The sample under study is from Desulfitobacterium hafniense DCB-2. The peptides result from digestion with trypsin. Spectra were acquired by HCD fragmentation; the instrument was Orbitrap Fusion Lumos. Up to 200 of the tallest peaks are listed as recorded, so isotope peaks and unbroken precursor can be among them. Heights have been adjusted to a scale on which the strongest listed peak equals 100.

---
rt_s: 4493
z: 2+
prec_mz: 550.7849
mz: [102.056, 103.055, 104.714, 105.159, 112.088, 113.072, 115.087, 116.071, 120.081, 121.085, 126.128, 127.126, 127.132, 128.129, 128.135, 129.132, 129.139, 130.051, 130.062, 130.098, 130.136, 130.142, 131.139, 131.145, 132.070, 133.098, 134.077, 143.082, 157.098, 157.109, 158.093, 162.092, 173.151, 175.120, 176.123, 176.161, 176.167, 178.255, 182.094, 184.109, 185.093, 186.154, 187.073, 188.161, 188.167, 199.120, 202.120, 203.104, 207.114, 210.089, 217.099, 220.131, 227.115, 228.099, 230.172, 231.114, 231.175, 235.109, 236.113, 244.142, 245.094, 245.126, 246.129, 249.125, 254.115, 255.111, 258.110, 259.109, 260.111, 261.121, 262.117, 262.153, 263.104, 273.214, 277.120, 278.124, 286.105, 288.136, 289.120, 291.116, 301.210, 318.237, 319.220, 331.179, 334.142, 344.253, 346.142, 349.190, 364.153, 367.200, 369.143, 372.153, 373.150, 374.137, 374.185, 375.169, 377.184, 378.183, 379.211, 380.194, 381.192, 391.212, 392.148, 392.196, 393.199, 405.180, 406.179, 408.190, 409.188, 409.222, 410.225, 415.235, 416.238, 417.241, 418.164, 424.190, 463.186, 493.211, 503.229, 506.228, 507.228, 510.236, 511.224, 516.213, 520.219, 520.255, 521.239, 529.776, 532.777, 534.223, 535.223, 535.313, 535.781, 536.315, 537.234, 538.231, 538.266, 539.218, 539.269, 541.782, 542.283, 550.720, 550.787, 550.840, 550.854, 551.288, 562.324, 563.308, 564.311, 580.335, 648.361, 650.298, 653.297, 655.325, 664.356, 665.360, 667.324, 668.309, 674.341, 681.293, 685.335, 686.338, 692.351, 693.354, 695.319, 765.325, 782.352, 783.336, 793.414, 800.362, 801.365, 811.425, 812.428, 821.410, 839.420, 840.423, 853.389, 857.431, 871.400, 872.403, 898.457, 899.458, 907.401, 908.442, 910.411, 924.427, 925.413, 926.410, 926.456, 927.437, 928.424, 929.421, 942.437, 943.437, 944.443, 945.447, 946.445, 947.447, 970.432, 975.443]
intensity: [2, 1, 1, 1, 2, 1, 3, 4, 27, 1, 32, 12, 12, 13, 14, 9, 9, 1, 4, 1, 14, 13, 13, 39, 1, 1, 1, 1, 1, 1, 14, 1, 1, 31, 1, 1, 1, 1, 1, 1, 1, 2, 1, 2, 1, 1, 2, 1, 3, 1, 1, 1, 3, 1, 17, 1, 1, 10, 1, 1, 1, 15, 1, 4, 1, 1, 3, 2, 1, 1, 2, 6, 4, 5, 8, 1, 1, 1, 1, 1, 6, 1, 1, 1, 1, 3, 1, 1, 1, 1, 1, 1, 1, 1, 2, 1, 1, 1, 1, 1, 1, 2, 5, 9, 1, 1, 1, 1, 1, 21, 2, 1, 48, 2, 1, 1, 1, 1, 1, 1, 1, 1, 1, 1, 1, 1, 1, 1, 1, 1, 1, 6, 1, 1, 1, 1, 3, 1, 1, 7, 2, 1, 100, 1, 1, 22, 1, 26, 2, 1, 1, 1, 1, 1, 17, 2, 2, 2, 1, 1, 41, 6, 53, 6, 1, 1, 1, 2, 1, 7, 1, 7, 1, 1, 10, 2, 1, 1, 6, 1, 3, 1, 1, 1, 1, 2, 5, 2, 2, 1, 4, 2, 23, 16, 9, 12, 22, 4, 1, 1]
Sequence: [TMT6plex]-ADFEFSR (99%)
Modifications: a TMT 6/10/11-plex tag on the N-terminus; Molecular formula: C47[13C]4H74N11[15N]O15; Calculated monoisotopic mass: 1099.5501 Da; Cleavages seen: 6 of 6; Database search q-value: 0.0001; From protein: Tryptophanase (tnaA, Q24Q61); Protein positions: 407-413; Taxon: Desulfitobacterium hafniense; Stretches of unproven order: none
Assignments: 550.787 [precursor++]; 692.351 [b4]; 416.238 [b2]; 685.335 [y5]; 131.145 [reporter ion]; 126.128 [reporter ion]; 175.120 [y1]; 120.081 [imm(F)]; 563.308 [b3]; 551.288 [precursor++ isotope]; 409.222 [y3]; 230.172 [cleaved tag]; 664.356 [a4]; 245.126 [y2-NH3]; 158.093 [y1-NH3]; 128.135 [reporter ion]; 130.136 [reporter ion]; 130.142 [reporter ion]; 131.139 [reporter ion]; 128.129 [reporter ion]; 127.126 [reporter ion]; 127.132 [reporter ion]; 839.420 [b5]; 235.109 [int FS]; 129.132 [reporter ion]; 129.139 [reporter ion]; 392.196 [y3-NH3]; 277.120 [int FE]; 541.782 [precursor-H2O++]; 811.425 [a5]; 800.362 [y6]; 535.313 [a3]; 301.210 [b1]; 693.354 [b4 isotope]; 686.338 [y5 isotope]; 262.153 [y2]; 392.148 [int DFE]; 273.214 [a1]; 263.104 [int DF]; 249.125 [int FE-CO]; 538.266 [y4]; 207.114 [int FS-CO]; 898.457 [a6]; 667.324 [y5-H2O]; 102.056 [imm(E)]; 564.311 [b3 isotope]; 417.241 [b2 isotope]; 112.088 [imm(R-NH3)]; 783.336 [y6-NH3]; 391.212 [y3-H2O]; 926.456 [b6]; 840.423 [b5 isotope]; 665.360 [a4 isotope]; 542.283 [precursor-H2O++ isotope]; 668.309 [y5-NH3]; 259.109 [int FE-H2O]; 410.225 [y3 isotope]; 424.190 [int FEF]; 244.142 [y2-H2O]; 157.109 [y1-H2O]; 908.442 [b6-H2O]; 812.428 [a5 isotope]; 346.142 [int EFS-H2O]; 801.365 [y6 isotope]; 521.239 [y4-NH3]; 261.121 [y4-NH3++]; 674.341 [b4-H2O]; 406.179 [int FEF-H2O]; 217.099 [int FS-H2O]; 520.255 [y4-H2O]; 393.199 [y3-NH3 isotope]; 782.352 [y6-H2O]; 121.085 [imm(F) isotope]; 821.410 [b5-H2O]; 536.315 [a3 isotope]; 539.218 [int DFEF]; 176.123 [y1 isotope]; 364.153 [int EFS]; 260.111 [int FE-H2O isotope]; 374.137 [int DFE-H2O]; 899.458 [a6 isotope]; 246.129 [y2-NH3 isotope]; 511.224 [int FEFS]; 231.175 [cleaved tag isotope]; 236.113 [int FS isotope]; 278.124 [int FE isotope]; 539.269 [y4 isotope]